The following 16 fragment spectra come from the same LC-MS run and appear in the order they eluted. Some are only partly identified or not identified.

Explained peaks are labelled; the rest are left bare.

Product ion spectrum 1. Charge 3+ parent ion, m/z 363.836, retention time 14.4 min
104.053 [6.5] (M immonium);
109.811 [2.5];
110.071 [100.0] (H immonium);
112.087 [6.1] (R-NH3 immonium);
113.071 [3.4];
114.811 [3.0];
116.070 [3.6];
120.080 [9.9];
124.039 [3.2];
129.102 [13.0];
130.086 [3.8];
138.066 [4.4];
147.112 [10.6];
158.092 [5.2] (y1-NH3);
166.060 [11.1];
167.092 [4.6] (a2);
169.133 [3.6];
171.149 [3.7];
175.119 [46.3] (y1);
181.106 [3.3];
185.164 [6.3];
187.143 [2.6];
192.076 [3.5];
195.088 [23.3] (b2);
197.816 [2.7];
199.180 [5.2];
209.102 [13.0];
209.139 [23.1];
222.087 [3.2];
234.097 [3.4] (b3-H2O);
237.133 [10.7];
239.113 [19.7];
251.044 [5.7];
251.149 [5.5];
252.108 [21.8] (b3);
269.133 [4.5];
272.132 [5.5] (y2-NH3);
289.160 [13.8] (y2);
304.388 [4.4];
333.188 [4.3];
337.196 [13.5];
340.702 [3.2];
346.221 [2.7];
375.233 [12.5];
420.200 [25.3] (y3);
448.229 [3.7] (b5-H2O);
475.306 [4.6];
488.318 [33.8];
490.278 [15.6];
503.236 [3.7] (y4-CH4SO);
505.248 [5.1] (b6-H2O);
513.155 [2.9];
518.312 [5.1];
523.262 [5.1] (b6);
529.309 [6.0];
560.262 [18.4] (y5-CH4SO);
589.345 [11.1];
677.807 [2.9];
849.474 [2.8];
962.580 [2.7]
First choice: HGGITGM[+15.9949]MNR (confidence 98%)
Monoisotopic mass: 1088.4855 Da; Cleavages seen: 6 of 9

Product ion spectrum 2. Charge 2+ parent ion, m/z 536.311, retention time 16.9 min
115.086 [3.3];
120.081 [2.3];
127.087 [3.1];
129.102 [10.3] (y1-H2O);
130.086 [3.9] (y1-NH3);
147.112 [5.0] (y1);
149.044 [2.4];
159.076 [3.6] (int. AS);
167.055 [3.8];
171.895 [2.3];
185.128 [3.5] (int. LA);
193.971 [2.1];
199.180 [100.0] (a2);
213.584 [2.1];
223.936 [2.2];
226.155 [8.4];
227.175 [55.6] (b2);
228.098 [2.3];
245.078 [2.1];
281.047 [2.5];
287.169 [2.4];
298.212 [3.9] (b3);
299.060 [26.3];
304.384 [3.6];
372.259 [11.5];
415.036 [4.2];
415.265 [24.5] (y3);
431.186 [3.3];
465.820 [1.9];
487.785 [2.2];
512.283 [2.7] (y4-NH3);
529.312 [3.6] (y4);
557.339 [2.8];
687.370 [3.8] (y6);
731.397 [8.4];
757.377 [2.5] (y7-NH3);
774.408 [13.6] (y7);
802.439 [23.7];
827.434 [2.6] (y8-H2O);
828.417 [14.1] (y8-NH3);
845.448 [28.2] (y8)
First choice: LLASSANPK[+43.0058]K (confidence 90%)
Monoisotopic mass: 1070.6084 Da; Cleavages seen: 6 of 9

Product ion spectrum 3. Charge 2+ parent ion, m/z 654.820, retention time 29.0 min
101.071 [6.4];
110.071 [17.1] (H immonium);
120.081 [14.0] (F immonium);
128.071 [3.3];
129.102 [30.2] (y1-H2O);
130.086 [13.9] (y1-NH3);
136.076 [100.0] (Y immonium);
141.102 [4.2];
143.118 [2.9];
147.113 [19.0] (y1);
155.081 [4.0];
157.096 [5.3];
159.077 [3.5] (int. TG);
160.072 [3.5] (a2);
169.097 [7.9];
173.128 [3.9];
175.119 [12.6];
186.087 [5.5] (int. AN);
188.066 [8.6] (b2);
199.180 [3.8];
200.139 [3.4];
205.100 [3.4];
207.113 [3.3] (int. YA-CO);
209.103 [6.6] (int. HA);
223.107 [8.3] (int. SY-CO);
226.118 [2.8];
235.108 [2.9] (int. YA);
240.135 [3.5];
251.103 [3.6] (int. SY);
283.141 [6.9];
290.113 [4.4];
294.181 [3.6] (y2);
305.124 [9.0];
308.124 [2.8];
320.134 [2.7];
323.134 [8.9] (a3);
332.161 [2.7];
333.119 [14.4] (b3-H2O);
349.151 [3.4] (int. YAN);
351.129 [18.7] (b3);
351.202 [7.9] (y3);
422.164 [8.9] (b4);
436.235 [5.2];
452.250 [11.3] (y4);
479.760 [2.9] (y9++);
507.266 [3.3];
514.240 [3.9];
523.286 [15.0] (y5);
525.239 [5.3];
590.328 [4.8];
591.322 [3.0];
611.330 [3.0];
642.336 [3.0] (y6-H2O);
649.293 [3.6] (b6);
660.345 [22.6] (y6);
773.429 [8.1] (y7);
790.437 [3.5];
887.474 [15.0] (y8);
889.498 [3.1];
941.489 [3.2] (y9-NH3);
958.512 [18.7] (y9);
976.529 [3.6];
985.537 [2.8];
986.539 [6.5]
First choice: [+43.0058]-GSYANIHATGFK (confidence 90%)
Monoisotopic mass: 1307.6258 Da; Cleavages seen: 10 of 11

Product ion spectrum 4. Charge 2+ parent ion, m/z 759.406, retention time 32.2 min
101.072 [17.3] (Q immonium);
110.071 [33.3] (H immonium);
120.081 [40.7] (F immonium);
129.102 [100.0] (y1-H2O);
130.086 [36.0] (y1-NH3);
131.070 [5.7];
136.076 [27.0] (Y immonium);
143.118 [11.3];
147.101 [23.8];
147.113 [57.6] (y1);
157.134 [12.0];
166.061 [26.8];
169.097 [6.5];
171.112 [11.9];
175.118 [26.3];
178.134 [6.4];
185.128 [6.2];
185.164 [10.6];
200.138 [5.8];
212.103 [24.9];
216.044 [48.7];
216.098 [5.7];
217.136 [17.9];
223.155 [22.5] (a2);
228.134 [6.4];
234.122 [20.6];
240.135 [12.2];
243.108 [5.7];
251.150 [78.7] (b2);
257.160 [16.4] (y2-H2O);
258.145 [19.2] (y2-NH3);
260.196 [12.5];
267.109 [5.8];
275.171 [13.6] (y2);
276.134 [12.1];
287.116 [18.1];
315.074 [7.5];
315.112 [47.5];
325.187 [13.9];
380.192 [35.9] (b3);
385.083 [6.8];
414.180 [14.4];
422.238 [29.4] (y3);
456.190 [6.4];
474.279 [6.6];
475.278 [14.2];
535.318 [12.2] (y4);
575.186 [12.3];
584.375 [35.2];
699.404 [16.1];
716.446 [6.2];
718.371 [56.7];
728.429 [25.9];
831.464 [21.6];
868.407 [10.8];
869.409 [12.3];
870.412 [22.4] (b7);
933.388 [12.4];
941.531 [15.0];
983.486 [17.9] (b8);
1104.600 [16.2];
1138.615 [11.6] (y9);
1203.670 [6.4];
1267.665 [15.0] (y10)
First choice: LHEYQAQIIFQK (confidence 99%)
Monoisotopic mass: 1516.8038 Da; Cleavages seen: 7 of 11; Termini: one end was not made by the enzyme

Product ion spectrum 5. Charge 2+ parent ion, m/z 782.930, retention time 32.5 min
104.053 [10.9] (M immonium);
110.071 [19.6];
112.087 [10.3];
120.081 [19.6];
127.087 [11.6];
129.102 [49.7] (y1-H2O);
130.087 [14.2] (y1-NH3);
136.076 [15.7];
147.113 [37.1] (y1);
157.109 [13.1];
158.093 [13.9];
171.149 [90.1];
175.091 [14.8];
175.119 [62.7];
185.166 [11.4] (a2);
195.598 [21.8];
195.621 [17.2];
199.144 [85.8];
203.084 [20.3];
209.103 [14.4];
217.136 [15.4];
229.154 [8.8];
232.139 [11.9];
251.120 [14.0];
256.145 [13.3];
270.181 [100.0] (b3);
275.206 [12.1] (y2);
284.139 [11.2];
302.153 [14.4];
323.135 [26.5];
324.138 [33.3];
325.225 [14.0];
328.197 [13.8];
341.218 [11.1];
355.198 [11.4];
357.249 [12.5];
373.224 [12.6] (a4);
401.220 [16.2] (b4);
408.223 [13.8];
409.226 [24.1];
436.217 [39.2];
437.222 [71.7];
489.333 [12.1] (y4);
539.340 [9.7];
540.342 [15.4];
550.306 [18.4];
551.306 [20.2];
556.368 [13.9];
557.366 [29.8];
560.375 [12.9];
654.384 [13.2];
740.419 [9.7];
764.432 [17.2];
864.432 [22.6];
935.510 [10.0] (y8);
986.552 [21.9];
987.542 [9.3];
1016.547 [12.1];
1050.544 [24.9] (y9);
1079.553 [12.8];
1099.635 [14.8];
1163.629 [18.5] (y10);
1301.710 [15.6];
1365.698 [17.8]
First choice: VIGMIDEMVSTLKK selected as M+1 (confidence 99%)
Monoisotopic mass: 1562.8412 Da; Cleavages seen: 7 of 13

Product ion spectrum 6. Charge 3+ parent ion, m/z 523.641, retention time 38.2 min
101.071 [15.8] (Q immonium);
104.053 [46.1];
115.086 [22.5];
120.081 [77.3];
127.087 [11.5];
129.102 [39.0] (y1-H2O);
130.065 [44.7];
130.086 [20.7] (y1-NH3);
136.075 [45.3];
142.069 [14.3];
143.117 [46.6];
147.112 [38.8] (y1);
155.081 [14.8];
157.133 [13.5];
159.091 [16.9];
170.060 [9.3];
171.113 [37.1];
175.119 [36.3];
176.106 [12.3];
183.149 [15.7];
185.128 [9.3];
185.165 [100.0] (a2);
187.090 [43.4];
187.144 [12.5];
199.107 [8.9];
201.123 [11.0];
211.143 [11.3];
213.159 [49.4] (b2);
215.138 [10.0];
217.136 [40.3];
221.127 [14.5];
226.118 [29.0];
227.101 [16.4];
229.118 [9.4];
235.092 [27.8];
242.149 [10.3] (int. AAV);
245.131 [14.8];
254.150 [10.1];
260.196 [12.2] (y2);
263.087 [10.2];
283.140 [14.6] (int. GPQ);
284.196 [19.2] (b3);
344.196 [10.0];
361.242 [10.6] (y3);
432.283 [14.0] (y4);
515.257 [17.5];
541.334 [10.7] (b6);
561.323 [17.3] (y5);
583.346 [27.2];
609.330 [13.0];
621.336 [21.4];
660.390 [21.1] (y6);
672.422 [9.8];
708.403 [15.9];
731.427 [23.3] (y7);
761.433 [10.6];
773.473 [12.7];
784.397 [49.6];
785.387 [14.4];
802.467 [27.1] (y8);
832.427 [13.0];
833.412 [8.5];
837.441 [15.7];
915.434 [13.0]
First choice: IVAVTGPQAAVEATLK selected as M+1 (confidence 99%)
Monoisotopic mass: 1566.8981 Da; Cleavages seen: 11 of 15

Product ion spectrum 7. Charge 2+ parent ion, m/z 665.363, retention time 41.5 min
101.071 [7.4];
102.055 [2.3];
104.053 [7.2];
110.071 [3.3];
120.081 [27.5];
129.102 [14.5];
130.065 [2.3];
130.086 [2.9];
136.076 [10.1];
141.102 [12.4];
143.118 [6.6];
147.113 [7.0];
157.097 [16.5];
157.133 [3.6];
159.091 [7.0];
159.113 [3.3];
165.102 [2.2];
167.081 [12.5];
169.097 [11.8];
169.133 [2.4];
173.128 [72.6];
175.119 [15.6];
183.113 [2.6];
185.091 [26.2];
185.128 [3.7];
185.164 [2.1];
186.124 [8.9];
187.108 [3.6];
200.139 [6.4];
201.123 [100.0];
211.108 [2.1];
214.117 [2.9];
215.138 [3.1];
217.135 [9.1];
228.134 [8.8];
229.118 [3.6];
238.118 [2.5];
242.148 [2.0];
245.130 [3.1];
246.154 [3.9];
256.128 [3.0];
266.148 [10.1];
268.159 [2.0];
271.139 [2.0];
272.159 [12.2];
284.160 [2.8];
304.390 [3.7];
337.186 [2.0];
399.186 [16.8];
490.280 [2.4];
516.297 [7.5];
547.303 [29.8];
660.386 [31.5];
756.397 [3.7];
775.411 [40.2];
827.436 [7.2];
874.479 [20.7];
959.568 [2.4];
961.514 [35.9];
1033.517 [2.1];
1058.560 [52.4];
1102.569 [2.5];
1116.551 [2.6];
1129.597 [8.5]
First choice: no confident match

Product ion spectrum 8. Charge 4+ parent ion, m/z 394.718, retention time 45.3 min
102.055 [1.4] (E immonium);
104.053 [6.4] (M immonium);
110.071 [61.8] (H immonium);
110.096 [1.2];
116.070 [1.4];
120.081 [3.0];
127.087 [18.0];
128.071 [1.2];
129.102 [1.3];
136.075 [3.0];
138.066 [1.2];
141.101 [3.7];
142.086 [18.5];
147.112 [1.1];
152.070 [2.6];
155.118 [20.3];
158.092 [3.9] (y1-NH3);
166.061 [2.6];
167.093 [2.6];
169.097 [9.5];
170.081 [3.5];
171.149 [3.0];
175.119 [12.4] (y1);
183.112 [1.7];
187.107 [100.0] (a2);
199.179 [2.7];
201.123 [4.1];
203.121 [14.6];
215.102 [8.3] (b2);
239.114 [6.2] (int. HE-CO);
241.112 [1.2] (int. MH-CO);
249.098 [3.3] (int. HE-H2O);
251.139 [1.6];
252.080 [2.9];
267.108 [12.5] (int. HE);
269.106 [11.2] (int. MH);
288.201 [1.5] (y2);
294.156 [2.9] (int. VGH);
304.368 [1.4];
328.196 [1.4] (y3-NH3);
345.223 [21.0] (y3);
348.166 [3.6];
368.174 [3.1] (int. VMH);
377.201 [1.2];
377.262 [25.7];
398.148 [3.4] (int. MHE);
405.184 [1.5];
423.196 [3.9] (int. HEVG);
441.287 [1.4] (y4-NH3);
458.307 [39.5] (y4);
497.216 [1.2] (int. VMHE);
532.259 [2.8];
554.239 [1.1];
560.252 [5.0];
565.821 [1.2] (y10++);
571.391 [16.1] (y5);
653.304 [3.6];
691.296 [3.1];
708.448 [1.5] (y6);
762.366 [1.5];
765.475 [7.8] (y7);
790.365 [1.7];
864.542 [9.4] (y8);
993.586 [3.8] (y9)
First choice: DVVMHEVGHILGLR selected as M+1 (confidence 99%)
Monoisotopic mass: 1573.8399 Da; Cleavages seen: 11 of 13

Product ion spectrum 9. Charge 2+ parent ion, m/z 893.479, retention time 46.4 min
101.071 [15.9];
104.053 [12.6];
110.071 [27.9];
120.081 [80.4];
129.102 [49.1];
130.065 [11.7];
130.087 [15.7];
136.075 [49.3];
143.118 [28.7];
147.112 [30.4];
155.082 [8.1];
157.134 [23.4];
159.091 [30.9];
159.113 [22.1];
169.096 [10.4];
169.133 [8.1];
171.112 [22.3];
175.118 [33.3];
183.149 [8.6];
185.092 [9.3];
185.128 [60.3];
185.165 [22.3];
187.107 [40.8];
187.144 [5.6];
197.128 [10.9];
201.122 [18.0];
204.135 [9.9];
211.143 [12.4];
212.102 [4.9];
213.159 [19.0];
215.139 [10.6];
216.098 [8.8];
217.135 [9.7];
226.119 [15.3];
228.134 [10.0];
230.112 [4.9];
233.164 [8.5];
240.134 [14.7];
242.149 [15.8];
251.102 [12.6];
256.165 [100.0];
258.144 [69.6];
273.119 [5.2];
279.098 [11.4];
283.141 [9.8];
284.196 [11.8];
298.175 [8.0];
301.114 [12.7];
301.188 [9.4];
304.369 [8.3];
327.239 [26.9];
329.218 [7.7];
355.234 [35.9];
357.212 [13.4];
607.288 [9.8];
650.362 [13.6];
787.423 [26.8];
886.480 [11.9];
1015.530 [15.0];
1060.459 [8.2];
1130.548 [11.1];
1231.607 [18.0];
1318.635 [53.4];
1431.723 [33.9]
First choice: unknown

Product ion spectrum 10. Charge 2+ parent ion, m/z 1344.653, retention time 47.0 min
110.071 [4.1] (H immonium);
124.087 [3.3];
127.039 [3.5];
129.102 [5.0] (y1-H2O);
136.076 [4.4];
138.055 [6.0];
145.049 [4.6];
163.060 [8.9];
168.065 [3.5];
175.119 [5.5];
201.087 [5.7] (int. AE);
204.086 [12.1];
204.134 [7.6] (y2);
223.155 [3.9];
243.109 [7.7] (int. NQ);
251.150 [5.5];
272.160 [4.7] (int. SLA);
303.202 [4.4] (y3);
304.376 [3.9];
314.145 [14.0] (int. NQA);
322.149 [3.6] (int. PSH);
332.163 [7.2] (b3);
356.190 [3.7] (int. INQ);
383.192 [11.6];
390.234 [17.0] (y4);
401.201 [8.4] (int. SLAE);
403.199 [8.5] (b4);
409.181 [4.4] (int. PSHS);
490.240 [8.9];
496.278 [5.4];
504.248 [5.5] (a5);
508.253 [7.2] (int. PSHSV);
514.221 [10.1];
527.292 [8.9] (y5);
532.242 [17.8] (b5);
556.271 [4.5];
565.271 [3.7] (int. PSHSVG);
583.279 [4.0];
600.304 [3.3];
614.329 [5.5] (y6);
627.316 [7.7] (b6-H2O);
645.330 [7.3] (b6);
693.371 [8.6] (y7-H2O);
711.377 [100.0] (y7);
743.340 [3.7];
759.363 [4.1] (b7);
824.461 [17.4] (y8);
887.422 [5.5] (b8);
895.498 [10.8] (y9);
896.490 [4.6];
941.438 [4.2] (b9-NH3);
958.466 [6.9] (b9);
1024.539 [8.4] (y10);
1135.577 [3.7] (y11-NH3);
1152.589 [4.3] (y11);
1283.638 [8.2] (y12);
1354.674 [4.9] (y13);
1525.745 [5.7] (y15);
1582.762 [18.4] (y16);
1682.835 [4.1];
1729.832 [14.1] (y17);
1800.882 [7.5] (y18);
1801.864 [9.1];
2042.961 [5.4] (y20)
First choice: MSLAEINQAFGGNAMQEALPSHSVGK selected as M+1 (confidence 99%)
Monoisotopic mass: 2686.2843 Da; Cleavages seen: 21 of 25

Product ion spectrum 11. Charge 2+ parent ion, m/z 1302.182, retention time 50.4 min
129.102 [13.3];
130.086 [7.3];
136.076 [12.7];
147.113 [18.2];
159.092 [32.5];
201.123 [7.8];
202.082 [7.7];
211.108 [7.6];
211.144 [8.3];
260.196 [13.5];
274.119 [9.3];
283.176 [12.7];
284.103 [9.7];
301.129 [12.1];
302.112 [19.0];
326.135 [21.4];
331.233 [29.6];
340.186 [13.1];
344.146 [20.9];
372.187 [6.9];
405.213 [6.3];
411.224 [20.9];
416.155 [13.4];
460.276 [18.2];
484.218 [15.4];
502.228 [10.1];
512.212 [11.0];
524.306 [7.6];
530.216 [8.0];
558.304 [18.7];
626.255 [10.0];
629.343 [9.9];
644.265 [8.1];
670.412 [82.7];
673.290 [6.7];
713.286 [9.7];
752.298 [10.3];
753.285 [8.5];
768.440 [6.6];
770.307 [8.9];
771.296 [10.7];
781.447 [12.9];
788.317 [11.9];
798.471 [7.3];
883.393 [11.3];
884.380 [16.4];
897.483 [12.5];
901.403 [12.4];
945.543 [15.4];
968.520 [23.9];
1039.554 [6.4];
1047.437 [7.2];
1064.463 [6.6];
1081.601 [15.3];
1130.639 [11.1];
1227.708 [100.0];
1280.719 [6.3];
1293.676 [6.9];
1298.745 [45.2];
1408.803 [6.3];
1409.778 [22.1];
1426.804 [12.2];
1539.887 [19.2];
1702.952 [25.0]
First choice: not identified

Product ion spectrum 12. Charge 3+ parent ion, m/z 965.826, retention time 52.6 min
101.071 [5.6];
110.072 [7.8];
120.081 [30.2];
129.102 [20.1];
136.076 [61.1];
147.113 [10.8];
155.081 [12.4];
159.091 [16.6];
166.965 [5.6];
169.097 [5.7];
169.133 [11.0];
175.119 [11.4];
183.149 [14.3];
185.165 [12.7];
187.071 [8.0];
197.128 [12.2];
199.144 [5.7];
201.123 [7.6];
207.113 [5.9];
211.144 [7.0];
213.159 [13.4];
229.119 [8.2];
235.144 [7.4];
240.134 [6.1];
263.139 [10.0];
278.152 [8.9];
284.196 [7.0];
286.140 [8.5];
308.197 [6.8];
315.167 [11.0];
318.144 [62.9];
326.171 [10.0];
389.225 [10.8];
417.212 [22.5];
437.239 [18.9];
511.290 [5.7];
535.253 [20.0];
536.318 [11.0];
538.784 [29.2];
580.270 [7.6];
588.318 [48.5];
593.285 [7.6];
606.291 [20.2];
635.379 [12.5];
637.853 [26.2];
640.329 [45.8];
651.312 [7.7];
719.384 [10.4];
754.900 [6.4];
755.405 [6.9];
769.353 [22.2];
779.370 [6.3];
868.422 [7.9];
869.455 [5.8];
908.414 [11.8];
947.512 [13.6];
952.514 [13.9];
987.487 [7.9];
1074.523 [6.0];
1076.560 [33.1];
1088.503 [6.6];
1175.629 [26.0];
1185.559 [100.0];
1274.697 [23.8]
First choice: unknown

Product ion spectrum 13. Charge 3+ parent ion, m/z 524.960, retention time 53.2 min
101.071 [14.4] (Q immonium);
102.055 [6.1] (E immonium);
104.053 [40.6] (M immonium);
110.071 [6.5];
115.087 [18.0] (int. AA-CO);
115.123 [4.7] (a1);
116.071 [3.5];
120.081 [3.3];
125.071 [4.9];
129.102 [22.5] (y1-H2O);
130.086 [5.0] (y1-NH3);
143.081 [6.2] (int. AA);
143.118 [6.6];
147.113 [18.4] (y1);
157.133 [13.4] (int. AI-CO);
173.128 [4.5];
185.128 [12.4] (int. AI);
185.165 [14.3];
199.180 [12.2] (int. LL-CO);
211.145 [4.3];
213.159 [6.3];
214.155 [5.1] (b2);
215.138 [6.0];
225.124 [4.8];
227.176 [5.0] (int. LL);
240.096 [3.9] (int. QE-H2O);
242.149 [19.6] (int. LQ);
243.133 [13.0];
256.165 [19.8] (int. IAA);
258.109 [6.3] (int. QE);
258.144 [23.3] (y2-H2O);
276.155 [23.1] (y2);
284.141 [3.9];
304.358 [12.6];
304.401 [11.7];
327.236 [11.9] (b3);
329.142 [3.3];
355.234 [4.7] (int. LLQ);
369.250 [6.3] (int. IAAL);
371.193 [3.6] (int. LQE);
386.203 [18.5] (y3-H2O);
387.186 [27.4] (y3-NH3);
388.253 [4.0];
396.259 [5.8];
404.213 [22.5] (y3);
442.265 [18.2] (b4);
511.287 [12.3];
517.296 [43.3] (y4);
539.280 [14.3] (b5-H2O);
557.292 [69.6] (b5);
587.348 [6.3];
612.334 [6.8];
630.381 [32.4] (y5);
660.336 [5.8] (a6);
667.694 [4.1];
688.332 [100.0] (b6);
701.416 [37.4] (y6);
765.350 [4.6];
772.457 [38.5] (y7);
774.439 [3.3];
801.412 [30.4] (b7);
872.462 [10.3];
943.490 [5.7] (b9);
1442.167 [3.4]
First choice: K[+14.0157]AIDDMIAALLQEK (confidence 90%)
Monoisotopic mass: 1571.8593 Da; Cleavages seen: 12 of 13

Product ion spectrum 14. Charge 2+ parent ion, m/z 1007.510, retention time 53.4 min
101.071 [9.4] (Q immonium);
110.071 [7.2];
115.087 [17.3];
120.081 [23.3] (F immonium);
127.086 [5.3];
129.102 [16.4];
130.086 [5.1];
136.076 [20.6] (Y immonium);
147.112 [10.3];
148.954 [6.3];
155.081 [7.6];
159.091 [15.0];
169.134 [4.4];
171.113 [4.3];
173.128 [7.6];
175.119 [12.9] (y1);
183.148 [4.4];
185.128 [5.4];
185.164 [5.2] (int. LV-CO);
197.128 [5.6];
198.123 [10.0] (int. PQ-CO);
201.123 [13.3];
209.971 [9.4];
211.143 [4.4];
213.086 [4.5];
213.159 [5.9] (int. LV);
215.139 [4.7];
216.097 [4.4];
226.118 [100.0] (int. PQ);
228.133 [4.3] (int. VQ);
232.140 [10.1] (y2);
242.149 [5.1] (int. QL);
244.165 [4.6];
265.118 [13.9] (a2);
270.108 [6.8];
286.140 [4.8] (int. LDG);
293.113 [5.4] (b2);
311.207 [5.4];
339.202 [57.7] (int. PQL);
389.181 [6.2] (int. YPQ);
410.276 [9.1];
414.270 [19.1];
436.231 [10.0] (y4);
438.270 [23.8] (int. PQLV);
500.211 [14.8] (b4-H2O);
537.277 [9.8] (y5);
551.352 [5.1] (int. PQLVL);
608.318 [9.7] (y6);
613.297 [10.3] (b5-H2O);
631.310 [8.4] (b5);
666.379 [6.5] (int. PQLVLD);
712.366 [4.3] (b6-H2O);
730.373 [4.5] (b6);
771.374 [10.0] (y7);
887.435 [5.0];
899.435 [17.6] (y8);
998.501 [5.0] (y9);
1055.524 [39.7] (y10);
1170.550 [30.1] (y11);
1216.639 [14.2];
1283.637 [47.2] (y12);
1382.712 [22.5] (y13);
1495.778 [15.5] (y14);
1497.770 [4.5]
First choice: EYPQLVLDGVQYATGFGR selected as M+1 (confidence 99%)
Monoisotopic mass: 2012.0003 Da; Cleavages seen: 14 of 17

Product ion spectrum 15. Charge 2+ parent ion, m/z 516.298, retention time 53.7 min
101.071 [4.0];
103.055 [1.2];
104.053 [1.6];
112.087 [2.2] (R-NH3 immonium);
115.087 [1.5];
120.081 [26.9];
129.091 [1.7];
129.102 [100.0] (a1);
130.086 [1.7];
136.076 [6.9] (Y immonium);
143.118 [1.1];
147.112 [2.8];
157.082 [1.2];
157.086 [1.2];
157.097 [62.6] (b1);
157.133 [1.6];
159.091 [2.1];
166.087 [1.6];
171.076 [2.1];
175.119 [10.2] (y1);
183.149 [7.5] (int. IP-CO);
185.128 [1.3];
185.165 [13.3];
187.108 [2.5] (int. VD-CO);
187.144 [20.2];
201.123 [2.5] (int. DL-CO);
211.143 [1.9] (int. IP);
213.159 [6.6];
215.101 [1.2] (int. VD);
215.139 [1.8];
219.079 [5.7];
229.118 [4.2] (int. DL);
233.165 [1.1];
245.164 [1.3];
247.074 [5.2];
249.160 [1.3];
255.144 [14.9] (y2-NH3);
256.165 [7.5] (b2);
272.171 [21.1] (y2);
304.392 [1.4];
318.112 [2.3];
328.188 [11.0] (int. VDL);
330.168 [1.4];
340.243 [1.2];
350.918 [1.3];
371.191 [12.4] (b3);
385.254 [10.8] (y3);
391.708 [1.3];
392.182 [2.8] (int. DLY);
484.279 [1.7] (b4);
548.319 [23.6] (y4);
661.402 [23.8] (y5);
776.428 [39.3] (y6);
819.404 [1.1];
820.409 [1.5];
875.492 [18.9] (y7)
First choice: [+43.0058]-IVDLYIPR (confidence 90%)
Monoisotopic mass: 1030.5811 Da; Cleavages seen: 7 of 7

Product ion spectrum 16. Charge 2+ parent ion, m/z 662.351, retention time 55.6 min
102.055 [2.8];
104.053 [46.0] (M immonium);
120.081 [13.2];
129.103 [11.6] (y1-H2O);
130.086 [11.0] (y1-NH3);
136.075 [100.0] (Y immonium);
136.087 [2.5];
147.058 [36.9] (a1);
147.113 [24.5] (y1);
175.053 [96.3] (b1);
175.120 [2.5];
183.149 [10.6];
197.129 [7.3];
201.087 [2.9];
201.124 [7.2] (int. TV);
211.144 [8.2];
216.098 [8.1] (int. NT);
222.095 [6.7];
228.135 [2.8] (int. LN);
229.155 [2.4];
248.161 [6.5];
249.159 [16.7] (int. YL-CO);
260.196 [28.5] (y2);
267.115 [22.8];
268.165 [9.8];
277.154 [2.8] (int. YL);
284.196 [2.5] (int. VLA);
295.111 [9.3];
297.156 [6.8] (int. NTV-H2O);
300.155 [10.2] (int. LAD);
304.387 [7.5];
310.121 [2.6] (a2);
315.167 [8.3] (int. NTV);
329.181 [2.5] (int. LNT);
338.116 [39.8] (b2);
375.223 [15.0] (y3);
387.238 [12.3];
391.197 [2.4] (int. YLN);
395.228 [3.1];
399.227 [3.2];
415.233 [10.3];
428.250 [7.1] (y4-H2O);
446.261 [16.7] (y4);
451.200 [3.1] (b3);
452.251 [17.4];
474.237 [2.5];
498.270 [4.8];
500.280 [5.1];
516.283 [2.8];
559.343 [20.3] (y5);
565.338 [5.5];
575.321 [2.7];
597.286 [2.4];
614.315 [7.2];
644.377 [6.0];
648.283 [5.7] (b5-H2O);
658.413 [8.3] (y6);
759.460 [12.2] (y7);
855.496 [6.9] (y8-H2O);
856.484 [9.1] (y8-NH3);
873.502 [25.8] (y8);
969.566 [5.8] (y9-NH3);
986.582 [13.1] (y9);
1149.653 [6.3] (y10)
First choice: [+43.0058]-MYLNTVLADIK (confidence 90%)
Monoisotopic mass: 1322.6904 Da; Cleavages seen: 10 of 10

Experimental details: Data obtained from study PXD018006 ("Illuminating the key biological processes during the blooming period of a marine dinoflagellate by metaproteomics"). The material is from Prorocentrum donghaiense. Metaproteomic comparison of field-collected cells of the bloom-forming marine dinoflagellate Prorocentrum donghaiense at non-bloom, mid-bloom and late-bloom stages, asking how high biomass growth is sustained under low CO2 and inorganic nutrients. The deposited runs appear to be high-pH fractions of peptide samples. Sample details: material: cells (field phytoplankton); setting: coastal sea, dinoflagellate bloom area; extract: tryptic peptides, high-pH reversed-phase fraction. The digest was prepared with trypsin. Spectra were acquired by HCD fragmentation; the instrument was Q Exactive HF.